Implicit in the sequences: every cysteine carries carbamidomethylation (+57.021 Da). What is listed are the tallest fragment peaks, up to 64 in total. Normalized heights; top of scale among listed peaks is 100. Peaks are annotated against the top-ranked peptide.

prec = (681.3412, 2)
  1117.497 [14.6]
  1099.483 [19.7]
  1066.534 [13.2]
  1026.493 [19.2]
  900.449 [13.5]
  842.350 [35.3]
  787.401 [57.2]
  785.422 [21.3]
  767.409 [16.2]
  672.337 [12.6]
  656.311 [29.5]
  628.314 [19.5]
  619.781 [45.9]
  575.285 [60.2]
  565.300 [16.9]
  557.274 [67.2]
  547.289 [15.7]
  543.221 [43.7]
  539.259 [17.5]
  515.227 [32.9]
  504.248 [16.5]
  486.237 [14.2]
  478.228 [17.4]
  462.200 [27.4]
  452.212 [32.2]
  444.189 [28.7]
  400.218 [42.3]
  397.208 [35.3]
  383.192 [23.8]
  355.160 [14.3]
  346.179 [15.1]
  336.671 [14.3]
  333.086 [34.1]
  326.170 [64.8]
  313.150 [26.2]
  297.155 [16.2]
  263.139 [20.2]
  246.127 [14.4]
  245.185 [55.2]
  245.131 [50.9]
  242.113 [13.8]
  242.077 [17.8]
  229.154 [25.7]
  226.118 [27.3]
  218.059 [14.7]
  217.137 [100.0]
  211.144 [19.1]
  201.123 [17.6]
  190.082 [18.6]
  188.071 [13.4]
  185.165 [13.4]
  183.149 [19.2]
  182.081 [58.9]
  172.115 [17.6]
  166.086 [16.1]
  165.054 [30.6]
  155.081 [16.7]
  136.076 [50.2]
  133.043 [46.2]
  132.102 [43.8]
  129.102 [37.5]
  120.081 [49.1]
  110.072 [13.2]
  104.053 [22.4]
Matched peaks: 132.102 y1, 245.185 y2, 787.401 y7, 245.131 b2, 346.179 b3, 504.248 b5, 575.285 b6, 672.337 b7, 785.422 b8, 900.449 b9, 1117.497 b11, 486.237 b5-H2O, 557.274 b6-H2O, 767.409 b8-H2O, 1099.483 b11-H2O, 217.137 a2, 547.289 a6, 326.170 PLD internal, 333.086 DGC internal, 383.192 PLDG internal, 397.208 APLD internal, 543.221 PLDGC internal, 104.053 immonium M, 133.043 immonium C(cam)
Proposed peptide: MITGTAPLDGCIL (99%)
Elemental formula: C58H100N14O19S2
Monoisotopic mass: 1360.6731 Da
Precursor error: -3.8 ppm
Explained intensity: 47%
Cleavages seen: 9 of 12
Source protein: Elongation factor Tu, mitochondrial (TUFM, P49411)
Position in protein: 140-152
Cleavage: one end was not made by the enzyme
Residues the ladder does not order: M1-I2, G4-T5, G10-C11

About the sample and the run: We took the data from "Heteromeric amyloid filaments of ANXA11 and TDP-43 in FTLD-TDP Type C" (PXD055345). This one is from Homo sapiens. Experimental condition: material: prefrontal cortex, sarkosyl-insoluble filament extract; clinical group: FTLD-TDP type C; extract: sarkosyl-insoluble, chymotrypsin digest; fraction: 4. Protease used: chymotrypsin. Precursors were fragmented using HCD; instrument: Q Exactive Plus.